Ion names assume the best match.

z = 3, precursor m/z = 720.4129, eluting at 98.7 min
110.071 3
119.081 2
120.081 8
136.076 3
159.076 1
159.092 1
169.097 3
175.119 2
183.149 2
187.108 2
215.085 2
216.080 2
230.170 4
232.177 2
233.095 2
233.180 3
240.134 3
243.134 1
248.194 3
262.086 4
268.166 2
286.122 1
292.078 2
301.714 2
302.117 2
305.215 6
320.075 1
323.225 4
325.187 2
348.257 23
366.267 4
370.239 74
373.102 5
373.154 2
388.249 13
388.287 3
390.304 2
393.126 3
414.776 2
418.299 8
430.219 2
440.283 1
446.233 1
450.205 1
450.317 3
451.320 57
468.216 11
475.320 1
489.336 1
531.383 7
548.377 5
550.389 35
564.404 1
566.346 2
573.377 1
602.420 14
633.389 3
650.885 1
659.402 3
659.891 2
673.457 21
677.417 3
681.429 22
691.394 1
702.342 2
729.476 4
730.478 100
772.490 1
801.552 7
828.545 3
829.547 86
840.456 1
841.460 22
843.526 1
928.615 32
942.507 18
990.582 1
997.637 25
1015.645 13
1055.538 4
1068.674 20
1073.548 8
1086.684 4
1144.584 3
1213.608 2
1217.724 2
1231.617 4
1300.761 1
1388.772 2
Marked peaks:
- y1, 451.32
- y2, 550.39
- y3, 681.43
- y4, 841.46
- y5, 942.51
- y6, 1073.55
- y7, 1144.58
- y8, 1231.62
- b1, 418.30
- b2, 531.38
- b3, 602.42
- b4, 673.46
- b5, 730.48
- b6, 829.55
- b7, 928.62
- b8, 1015.65
- b9, 1086.68
- b10, 1217.72
- y6-H2O, 1055.54
- y8-H2O, 1213.61
- b8-H2O, 997.64
- b9-H2O, 1068.67
- b11-H2O, 1300.76
- a1, 390.30
- a6, 801.55
- int(SA), 159.08
- int(VS-H2O), 169.10
- int(VS), 187.11
- int(MT-H2O), 215.09
- int(MT), 233.10
- int(TC[Carbamidomethyl]), 262.09
- int(C[Carbamidomethyl]M), 292.08
- int(MTC[Carbamidomethyl]), 393.13
- intact tag, 305.22
Possible sequences: {"[TMTpro]-LLAAGVVSAMTC[Carbamidomethyl]MVK[TMTpro]": 0.99}
PTMs: a TMTpro tag on the N-terminus, carbamidomethylation on C12 and a TMTpro tag on K15
Bonds covered: 14 of 14
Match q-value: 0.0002
Protein's organism: Rattus norvegicus
Residues the ladder does not order: none

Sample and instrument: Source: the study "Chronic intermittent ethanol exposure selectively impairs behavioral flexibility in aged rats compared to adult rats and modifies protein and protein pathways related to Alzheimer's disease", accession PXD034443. The analysed material came from Rattus norvegicus. Sample conditions: material: hippocampus; time: aged (70 weeks old at start); tmt mix: ethanol gavage and water gavage rats; fraction: 10. Cleavage enzyme: trypsin. Recorded on Q Exactive HF.